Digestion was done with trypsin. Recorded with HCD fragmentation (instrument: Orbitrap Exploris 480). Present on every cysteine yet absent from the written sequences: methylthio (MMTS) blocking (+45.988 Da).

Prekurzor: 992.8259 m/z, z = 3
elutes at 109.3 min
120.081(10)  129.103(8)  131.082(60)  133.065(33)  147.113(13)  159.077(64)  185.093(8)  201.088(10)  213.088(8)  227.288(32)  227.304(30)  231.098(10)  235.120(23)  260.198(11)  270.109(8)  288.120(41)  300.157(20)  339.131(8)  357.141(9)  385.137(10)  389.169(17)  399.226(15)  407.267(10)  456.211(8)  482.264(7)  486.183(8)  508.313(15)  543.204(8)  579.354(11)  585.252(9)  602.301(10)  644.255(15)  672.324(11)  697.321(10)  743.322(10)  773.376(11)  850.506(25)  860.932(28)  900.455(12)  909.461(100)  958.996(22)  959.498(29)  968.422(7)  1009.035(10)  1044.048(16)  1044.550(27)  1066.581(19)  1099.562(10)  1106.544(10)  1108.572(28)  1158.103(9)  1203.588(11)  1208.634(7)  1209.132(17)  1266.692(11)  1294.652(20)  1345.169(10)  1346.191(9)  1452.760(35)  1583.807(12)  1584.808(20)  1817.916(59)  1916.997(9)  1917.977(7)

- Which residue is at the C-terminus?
  That is lysine (K).

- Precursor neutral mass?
  2975.456 Da = 3 × (m/z − 1.00728).

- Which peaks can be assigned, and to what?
  147.113  y1
260.198  y2
407.267  y3
508.313  y4
579.354  y5
850.506  y8
1066.581  y10
1266.692  y12
1452.760  y14
1583.807  y15
860.932  y16^2
1817.916  y17
909.461  y17^2
1916.997  y18
958.996  y18^2
1044.048  y20^2
1108.572  y21^2
1158.103  y22^2
1208.634  y23^2
1294.652  y25^2
1345.169  y26^2
159.077  b2
288.120  b3
389.169  b4
129.103  y1-H2O
900.455  y17-H2O^2
1099.562  y21-H2O^2
270.109  b3-H2O
543.204  b6-H2O
644.255  b7-H2O
743.322  b8-H2O
131.082  a2
201.088  int. AE
213.088  int. ET-H2O
231.098  int. ET
235.120  int. PH
300.157  int. VEA
399.226  int. VEAV
120.081  imm F
959.498  y18^2+i
1044.550  y20^2+i
1209.132  y23^2+i
1584.808  y15+i

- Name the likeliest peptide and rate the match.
  SAETGDTVEAVVPHMGESITDGTLATFLK
ID confidence: almost certain, 99%

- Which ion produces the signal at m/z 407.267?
  The peak at m/z 407.267 is the ion y3, which here means the last 3 residues (FLK), charge 1+.

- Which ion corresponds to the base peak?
  You are looking at y17^2 at m/z 909.461, which corresponds to the last 17 residues (PHMGESITDGTLATFLK), charge 2+.

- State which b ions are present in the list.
  b2, b3 and b4.

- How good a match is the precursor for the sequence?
  Calculation gives m/z 992.8217, hence an error of +4.2 ppm.